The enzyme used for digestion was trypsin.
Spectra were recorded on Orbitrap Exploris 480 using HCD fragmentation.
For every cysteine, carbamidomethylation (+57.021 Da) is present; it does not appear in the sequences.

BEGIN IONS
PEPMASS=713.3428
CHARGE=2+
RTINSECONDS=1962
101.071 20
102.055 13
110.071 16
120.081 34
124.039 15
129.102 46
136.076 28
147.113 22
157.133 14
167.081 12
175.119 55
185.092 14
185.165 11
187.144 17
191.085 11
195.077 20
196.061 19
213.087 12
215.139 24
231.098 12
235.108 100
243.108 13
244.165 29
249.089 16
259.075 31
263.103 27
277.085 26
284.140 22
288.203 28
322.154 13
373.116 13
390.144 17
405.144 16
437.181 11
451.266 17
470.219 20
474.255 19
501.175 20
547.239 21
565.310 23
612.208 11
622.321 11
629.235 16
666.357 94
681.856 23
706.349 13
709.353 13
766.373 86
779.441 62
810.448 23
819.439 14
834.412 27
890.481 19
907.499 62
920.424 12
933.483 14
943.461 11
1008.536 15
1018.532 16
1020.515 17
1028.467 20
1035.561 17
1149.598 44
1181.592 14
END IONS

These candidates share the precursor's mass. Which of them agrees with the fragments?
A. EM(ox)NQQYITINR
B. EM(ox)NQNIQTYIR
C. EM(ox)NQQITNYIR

C

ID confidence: very strong, 99%
Interpreted peaks:
  101.071 imm. Q
  102.055 a1
  136.076 imm. Y
  175.119 y1
  213.087 b2-CH4SO
  249.089 a2
  259.075 b2-H2O
  277.085 b2
  288.203 y2
  373.116 b3-H2O
  390.144 internal M(ox)NQ
  451.266 y3
  501.175 b4-H2O
  565.310 y4
  629.235 b5-H2O
  666.357 y5
  779.441 y6
  890.481 y7-NH3
  907.499 y7
  1018.532 y8-NH3
  1035.561 y8
  1149.598 y9